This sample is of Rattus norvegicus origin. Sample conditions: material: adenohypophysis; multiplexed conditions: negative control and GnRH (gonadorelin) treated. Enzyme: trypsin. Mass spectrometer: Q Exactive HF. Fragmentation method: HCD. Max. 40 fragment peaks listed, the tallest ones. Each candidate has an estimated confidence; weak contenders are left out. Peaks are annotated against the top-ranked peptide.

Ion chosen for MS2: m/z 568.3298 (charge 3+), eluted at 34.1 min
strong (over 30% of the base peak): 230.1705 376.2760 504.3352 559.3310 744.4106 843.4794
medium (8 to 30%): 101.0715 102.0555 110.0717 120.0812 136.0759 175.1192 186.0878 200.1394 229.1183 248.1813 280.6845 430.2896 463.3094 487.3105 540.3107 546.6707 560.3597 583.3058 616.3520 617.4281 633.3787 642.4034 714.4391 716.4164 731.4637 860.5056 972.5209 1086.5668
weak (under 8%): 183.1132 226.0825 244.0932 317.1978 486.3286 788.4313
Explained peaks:
376.28  y1
504.34  y2
731.46  y4
860.51  y5
430.29  b2
559.33  b3
616.35  b4
744.41  b5
843.48  b6
972.52  b7
1086.57  b8
486.33  y2-H2O
487.31  y2-NH3
714.44  y4-NH3
716.42  a5
186.09  internal GQ
226.08  internal EN-H2O
229.12  internal VE
244.09  internal EN
101.07  imm. Q
102.06  imm. E
230.17  tag ion
Match: (tmt)-SLEGQVENLQK(tmt)
Conf.: 99%
Runners-up: -
Modifications: a TMT 6/10/11-plex tag on the N-terminus and a TMT 6/10/11-plex tag on K11
Elemental formula: C68[13C]8H129N17[15N]2O24
Monoisotopic mass: 1701.9667 Da
Matched intensity: 71%
Bonds covered: 9 of 10
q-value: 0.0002
Protein match: Nucleoprotein TPR (Tpr, F1MA98)
Organism: Rattus norvegicus